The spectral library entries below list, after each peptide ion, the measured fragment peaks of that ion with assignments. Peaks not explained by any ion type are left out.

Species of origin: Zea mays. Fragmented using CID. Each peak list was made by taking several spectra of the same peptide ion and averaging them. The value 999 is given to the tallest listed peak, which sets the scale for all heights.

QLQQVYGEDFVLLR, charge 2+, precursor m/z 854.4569
353.177 -> 210 = b3-NH3
370.201 -> 345 = b3
371.211 -> 53 = b3 iso1
401.280 -> 177 = y3
480.249 -> 101 = b4-H2O
481.234 -> 418 = b4-NH3
498.259 -> 274 = b4
569.333 -> 138 = a5
580.301 -> 518 = b5-NH3
597.327 -> 524 = b5
647.416 -> 167 = y5
724.870 -> 149 = y12-H2O^2
725.369 -> 173 = y12-NH3^2
725.861 -> 135 = y12-NH3^2 iso1
733.874 -> 212 = y12^2
743.363 -> 143 = b6-NH3
760.392 -> 182 = b6
762.441 -> 238 = y6
845.437 -> 877 = precursor-H2O^2
891.482 -> 132 = y7
946.446 -> 85 = b8
948.501 -> 944 = y8
1111.563 -> 999 = y9
1210.631 -> 228 = y10
1338.692 -> 122 = y11
1339.686 -> 133 = y11 iso1
Estimated confidence: 99%